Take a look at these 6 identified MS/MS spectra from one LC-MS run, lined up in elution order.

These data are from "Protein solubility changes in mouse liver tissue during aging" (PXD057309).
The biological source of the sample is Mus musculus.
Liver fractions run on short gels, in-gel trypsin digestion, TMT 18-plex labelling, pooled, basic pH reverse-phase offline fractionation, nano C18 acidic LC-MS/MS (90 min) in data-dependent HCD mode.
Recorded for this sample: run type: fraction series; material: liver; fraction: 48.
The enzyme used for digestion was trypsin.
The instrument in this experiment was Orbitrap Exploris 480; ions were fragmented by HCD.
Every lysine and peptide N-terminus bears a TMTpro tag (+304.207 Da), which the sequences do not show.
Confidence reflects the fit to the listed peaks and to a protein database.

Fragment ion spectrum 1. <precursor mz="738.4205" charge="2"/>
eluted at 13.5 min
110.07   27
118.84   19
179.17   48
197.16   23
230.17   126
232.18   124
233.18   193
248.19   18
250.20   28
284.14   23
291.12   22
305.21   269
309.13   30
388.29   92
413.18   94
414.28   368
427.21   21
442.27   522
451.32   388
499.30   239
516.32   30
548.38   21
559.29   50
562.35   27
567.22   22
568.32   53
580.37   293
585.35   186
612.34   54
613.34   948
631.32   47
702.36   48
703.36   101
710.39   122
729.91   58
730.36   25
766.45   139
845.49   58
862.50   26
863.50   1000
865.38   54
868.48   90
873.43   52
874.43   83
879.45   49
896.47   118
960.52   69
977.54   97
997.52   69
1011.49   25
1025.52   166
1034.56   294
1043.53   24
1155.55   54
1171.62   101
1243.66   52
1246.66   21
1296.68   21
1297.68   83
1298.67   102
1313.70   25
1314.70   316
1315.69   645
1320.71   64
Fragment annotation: 451.32 [y1], 580.37 [y2], 766.45 [y3], 863.50 [y4], 977.54 [y5], 1034.56 [y6], 442.27 [b1], 499.30 [b2], 613.34 [b3], 710.39 [b4], 896.47 [b5], 1025.52 [b6], 562.35 [y2-H2O], 845.49 [y4-H2O], 960.52 [y5-NH3], 879.45 [b5-NH3], 414.28 [a1], 585.35 [a3], 868.48 [a5], 997.52 [a6], 729.91 [p-NH3++], 284.14 [internal PW], 413.18 [internal PWE], 110.07 [Imm-H], 305.21 [intact tag]
Interpretation: HGNPWEK
Confidence: high
Taxon: Mus musculus

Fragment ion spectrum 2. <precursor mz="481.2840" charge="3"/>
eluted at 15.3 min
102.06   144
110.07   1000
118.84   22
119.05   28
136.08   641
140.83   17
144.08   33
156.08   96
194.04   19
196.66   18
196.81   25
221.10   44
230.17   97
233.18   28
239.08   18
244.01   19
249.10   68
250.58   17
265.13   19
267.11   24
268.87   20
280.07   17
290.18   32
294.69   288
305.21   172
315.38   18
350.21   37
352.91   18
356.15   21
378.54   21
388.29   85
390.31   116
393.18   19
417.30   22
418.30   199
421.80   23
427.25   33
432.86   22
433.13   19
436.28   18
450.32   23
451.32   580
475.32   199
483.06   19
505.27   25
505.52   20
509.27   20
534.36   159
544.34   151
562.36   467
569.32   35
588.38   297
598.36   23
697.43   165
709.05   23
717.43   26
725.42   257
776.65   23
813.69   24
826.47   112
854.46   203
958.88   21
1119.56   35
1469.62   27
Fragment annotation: 451.32 [y1], 588.38 [y2], 294.69 [y2++], 717.43 [y3], 418.30 [b1], 475.32 [b2], 562.36 [b3], 725.42 [b4], 854.46 [b5], 350.21 [y3-H2O++], 544.34 [b3-H2O], 390.31 [a1], 534.36 [a3], 697.43 [a4], 826.47 [a5], 249.10 [internal EH-H2O], 267.11 [internal EH], 102.06 [Imm-E], 110.07 [Imm-H], 136.08 [Imm-Y], 305.21 [intact tag]
Interpretation: LGSYEHK
Confidence: high
Taxon: Mus musculus

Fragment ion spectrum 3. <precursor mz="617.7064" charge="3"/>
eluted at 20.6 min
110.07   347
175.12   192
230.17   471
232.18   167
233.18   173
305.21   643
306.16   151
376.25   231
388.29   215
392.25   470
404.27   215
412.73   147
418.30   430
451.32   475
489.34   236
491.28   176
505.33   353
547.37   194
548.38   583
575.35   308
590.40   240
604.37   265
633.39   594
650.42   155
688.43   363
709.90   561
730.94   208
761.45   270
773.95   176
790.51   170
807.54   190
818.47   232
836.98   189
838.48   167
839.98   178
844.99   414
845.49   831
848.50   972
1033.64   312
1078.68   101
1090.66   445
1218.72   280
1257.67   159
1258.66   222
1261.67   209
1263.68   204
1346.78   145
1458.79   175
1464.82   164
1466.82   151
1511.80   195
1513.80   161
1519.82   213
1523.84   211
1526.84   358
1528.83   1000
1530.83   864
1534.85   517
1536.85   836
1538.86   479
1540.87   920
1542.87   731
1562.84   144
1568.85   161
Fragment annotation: 451.32 [y1], 807.54 [y4], 404.27 [y4++], 1033.64 [y6], 1090.66 [y7], 1218.72 [y8], 1346.78 [y9], 392.25 [b1], 505.33 [b2], 633.39 [b3], 761.45 [b4], 818.47 [b5], 590.40 [y2-NH3], 790.51 [y4-NH3], 305.21 [intact tag]
Interpretation: SLQQGPESLRK
Confidence: high
Taxon: Mus musculus

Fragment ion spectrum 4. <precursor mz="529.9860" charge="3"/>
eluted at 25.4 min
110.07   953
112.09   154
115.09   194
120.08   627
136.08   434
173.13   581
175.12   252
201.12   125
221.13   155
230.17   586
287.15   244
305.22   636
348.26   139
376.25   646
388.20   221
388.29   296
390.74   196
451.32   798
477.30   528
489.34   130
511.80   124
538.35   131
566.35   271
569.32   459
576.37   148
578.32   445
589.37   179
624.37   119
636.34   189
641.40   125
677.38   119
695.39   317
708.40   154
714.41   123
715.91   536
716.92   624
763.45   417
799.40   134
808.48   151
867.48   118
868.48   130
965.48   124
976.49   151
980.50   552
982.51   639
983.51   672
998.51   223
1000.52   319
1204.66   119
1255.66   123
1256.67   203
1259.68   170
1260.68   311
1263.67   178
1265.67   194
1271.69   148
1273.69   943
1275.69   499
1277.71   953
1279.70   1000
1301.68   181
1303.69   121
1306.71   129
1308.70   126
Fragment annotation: 451.32 [y1], 566.35 [y2], 695.39 [y3], 808.48 [y4], 376.25 [b1], 477.30 [b2], 624.37 [b3], 390.74 [b4++], 511.80 [b6++], 569.32 [b7++], 677.38 [y3-H2O], 763.45 [b4-NH3], 348.26 [a1], 112.09 [Imm-R-NH3], 120.08 [Imm-F], 305.22 [intact tag]
Interpretation: ATFRIEDK
Confidence: high
Taxon: Mus musculus

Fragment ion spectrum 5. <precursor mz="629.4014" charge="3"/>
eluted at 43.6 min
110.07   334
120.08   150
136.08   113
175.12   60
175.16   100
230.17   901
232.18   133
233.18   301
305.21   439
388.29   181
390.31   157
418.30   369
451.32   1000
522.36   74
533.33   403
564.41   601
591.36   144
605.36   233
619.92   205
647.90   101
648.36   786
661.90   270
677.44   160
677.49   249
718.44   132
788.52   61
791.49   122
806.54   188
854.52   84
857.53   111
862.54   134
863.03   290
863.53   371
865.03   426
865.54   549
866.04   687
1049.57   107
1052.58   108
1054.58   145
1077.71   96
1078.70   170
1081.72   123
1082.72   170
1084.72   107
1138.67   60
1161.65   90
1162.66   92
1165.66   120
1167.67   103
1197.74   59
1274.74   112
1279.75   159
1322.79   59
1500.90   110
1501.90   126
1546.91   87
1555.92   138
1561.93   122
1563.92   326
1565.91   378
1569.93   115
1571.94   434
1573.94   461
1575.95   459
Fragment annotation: 451.32 [y1], 564.41 [y2], 677.49 [y3], 806.54 [y4], 619.92 [y5++], 677.44 [y6++], 418.30 [b1], 533.33 [b2], 648.36 [b3], 605.36 [b5++], 1322.79 [b6], 661.90 [b6++], 718.44 [b7++], 788.52 [y4-H2O], 390.31 [a1], 305.21 [intact tag]
Interpretation: LDDKELLK
Confidence: high
Taxon: Mus musculus

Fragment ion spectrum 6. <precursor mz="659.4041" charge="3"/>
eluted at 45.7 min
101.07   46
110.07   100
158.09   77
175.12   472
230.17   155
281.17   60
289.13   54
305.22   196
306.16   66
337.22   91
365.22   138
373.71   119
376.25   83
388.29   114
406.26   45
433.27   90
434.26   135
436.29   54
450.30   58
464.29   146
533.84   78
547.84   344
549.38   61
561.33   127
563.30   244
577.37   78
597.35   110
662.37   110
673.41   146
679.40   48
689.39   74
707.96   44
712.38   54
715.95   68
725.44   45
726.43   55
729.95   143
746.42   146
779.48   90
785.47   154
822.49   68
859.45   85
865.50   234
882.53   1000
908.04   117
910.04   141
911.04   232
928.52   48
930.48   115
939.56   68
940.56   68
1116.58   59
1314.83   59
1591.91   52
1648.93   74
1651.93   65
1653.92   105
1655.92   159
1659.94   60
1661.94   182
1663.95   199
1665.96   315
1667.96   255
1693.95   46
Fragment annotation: 175.12 [y1], 306.16 [y2], 785.47 [y7], 882.53 [y8], 1314.83 [y9], 434.26 [b1], 563.30 [b2], 662.37 [b3], 547.84 [b4++], 673.41 [b7++], 729.95 [b8++], 779.48 [b9++], 158.09 [y1-NH3], 289.13 [y2-NH3], 865.50 [y8-NH3], 406.26 [a1], 365.22 [internal PPGI], 464.29 [internal PPGIV], 577.37 [internal PPGIVI], 305.22 [intact tag]
Interpretation: EEVKPPGIVIMR
Confidence: high
Taxon: Mus musculus
Likely interfering peptide: AGQQGLSVAFDLATHR (3+), giving 433.27 [b2], 561.33 [b3], 597.35 [y5], 689.39 [b4], 712.38 [y6], 746.42 [b5], 859.45 [y7], 930.48 [y8], 1116.58 [y10]